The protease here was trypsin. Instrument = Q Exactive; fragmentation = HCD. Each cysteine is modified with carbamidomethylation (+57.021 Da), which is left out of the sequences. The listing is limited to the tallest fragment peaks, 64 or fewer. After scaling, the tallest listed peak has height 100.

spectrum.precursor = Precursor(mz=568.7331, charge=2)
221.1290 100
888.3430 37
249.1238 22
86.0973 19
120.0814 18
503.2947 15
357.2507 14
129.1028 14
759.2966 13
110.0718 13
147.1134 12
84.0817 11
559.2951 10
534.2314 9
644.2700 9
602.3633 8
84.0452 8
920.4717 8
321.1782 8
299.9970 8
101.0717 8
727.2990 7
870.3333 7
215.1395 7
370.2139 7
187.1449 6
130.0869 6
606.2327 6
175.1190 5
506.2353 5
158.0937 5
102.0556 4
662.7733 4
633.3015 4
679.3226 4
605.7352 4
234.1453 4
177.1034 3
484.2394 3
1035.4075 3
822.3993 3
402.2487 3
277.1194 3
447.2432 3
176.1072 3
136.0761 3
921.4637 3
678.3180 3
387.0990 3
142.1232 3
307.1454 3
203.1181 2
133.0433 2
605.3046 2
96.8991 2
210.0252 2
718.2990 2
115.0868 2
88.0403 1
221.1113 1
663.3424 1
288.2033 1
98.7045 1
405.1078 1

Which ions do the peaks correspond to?
147.1134 y1 +K, 234.1453 y2 +S, 321.1782 y3 +S, 484.2394 y4 +Y, 644.2700 y5 +C, 759.2966 y6 +D, 888.3430 y7 +Q[Deamidated], 1035.4075 y8 +F, 249.1238 b2 +TF, 129.1028 y1-H2O, 130.0869 y1-NH3, 870.3333 y7-H2O, 221.1290 a2, 277.1194 internal FQ[Deamidated], 405.1078 internal Q[Deamidated]DC, 84.0817 Imm-K-NH3, 88.0403 Imm-D, 120.0814 Imm-F, 133.0433 Imm-C(cam), 136.0761 Imm-Y

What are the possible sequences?
TFQ[Deamidated]DCYSSK
Match confidence: secure, 99%
Alternative assignments: -